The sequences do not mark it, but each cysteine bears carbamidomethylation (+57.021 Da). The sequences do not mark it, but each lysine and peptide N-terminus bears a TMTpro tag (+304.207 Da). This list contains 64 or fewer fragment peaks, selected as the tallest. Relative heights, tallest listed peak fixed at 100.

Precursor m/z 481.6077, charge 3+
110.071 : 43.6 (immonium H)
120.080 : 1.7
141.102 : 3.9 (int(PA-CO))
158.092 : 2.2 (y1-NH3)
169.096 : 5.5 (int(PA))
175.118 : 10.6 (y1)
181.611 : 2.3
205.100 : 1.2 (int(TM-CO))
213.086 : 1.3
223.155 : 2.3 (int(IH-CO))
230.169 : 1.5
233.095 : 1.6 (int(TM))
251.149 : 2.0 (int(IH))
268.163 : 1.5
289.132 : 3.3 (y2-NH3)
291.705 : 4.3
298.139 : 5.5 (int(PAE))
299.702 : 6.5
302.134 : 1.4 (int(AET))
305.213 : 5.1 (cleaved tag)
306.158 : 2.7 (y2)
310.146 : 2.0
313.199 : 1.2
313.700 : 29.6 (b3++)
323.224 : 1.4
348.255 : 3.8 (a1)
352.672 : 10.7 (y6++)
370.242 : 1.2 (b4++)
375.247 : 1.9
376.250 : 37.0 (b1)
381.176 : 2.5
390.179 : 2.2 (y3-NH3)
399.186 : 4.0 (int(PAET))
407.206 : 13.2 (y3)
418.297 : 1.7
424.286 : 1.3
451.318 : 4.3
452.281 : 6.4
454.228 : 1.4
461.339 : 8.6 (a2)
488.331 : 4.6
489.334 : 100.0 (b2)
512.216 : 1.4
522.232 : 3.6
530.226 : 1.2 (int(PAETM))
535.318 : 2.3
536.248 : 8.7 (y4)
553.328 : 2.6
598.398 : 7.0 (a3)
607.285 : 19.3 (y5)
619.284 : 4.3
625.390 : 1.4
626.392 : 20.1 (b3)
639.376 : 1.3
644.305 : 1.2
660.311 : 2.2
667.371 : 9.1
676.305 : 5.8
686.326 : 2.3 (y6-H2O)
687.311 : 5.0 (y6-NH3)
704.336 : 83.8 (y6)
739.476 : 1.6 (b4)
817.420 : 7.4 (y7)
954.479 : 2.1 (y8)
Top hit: AIHLPAETMR
Assignment confidence: almost certain, 99%
Modifications: only the fixed ones | Chemical formula: C57[13C]7H108N16[15N]2O17S | Precursor error: -1.6 ppm | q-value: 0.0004 | Taxon: Homo sapiens | Observed mass: 1441.801 Da | Residues whose order the peaks leave open: none

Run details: The material is from Homo sapiens. Sample details: material: Merkel cell carcinoma cells. Digestion protease: trypsin. Run on Orbitrap Eclipse, fragmented with HCD.